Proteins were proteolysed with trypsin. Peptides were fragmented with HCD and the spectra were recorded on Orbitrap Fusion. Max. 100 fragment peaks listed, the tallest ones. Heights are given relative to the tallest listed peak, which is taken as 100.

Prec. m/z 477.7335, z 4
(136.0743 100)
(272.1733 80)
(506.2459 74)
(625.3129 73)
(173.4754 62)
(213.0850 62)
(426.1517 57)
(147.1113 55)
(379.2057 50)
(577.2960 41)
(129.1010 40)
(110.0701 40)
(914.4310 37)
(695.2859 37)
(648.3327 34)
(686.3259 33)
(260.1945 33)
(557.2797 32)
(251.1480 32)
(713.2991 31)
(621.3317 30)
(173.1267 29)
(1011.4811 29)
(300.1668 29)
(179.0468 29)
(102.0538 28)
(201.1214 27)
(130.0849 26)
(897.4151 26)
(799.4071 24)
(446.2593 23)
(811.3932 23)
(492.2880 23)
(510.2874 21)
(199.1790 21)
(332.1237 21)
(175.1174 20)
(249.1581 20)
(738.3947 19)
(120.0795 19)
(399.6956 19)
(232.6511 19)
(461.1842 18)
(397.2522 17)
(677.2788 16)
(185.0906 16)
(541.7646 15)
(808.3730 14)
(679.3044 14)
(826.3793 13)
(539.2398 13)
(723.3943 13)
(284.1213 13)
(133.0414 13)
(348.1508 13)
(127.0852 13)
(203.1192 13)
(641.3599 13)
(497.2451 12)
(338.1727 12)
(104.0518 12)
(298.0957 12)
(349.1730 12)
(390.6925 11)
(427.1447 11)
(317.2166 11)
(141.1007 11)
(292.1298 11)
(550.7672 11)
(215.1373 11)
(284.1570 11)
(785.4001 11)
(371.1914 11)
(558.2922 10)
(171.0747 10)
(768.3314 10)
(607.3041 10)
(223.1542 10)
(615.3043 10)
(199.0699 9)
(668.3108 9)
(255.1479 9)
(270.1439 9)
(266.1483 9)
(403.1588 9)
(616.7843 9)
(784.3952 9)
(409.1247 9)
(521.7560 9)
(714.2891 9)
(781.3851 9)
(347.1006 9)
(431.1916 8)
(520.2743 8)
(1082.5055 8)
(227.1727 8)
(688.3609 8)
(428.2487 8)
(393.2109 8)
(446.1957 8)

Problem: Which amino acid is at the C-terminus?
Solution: K (lysine).

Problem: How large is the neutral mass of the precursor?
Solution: 1906.905 Da, i.e. (m/z − 1.00728) × 4.

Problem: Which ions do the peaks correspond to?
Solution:
mz,ion
147.11,y1 +K
260.19,y2 +L
397.25,y3 +H
557.28,y4 +C[+57.0215]
686.33,y5 +E
799.41,y6 +L
914.43,y7 +D
1011.48,y8 +P
506.25,y8²⁺
541.76,y9²⁺ +A
426.15,b3 +C[+57.0215]QH
539.24,b4 +L
713.30,b6 +SS
826.38,b7 +I
897.42,b8 +A
129.10,y1-H2O
130.08,y1-NH3
668.31,y5-H2O
497.25,y8-H2O²⁺
409.12,b3-NH3
695.29,b6-H2O
348.15,b6-H2O²⁺
808.37,b7-H2O
133.04,a1
284.12,internal APD
379.21,internal QHL
403.16,internal LEC[+57.0215]
102.05,imm(E)
110.07,imm(H)

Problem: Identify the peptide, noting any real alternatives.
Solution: C[+57.0215]QHLSSIAPDLEC[+57.0215]HLK (confidence 0.99)

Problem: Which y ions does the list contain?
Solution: y1, y2, y3, y4, y5, y6, y7, y8 and y9.

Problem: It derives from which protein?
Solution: Serotransferrin (H4Q32_003929, A0ABQ8MX81), residues 37 to 52.

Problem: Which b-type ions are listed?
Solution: b3, b4, b6, b7 and b8.

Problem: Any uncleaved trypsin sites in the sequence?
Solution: Count: 0.